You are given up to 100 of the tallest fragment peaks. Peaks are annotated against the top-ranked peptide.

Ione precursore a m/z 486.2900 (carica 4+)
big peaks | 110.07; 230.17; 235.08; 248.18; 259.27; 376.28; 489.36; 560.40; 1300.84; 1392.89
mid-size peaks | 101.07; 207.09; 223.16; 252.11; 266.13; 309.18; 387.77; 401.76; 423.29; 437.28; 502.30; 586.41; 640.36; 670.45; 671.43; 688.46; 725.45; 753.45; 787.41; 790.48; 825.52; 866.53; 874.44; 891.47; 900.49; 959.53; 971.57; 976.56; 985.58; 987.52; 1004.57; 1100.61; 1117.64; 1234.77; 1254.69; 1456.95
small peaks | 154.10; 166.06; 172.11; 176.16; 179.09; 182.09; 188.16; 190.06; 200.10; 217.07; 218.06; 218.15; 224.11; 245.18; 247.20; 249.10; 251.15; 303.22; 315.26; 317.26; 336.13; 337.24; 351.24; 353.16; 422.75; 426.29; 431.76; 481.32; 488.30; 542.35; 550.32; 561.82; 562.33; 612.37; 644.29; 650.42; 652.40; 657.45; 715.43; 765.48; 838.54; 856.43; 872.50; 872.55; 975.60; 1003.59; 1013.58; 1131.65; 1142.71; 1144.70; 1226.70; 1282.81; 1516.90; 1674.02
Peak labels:
- 376.28: y1 +K(tmt)
- 489.36: y2 +L
- 245.18: y2++
- 560.40: y3 +A
- 688.46: y4 +Q
- 825.52: y5 +H
- 891.47: b6
- 1117.64: b8 +LL
- 1254.69: b9 +H
- 670.45: y4-H2O
- 671.43: y4-NH3
- 874.44: b6-NH3
- 987.52: b7-NH3
- 1100.61: b8-NH3
- 550.32: b8-H2O++
- 1226.70: a9
- 971.57: parent++
- 101.07: immonium Q
- 110.07: immonium H
- 230.17: whole tag
Sequence: (tmt)-NHTATHLLHQALK(tmt)
Confidence: 0.99
Modifications: a TMT 6/10/11-plex tag on the N-terminus and a TMT 6/10/11-plex tag on K13 | Chemical formula: C81[13C]8H146N24[15N]2O22 | Bond coverage: 6 of 12 | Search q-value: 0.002 | Organism: Bacillus subtilis | Residues whose order the peaks leave open: N1-H6

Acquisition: Sampled organism(s): Bacillus subtilis PY79. Sample conditions: strain: PY79; material: mature spores; extract: high pH reversed-phase peptide fraction; fraction: 7. Protein digestion was performed with trypsin. Analysis was carried out on Orbitrap Fusion.